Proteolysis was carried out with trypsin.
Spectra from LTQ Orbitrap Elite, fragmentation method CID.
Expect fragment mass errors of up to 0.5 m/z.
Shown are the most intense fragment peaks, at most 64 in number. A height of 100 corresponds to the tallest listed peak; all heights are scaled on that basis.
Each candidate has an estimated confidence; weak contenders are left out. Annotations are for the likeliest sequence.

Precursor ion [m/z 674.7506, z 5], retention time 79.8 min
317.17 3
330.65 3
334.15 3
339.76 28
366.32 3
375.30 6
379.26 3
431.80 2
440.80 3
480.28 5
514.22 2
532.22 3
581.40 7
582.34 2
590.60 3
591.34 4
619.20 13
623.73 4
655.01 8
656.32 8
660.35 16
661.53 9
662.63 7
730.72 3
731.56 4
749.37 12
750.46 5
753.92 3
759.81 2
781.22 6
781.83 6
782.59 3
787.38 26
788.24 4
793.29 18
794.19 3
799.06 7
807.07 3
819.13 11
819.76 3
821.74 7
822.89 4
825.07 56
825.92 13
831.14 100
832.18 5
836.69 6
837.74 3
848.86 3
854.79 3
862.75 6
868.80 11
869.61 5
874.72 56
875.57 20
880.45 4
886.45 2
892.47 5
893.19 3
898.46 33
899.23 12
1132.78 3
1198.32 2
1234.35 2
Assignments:
mz,ion
317.17,y2
339.76,y5++
480.28,y3
514.22,b5
581.40,y4
582.34,y4 isotope
655.01,b17+++
660.35,y5-H2O
661.53,y5-H2O isotope
749.37,y6
750.46,y6 isotope
793.29,b21+++
825.07,y14++ or b22-H2O+++
831.14,b22+++
874.72,b23+++
880.45,y7
898.46,b24+++
Best candidate: LLGDDPKEEEKLESHLQNLSTLMAPTYK(ac)K [0.75]; else LLGDDPKEEEKLESHLQNLSTLMAPTYKK(ac) [0.25]
Protein match: Methylcytosine dioxygenase TET2 (TET2, Q6N021) | Location: 1311-1339 | Species: Homo sapiens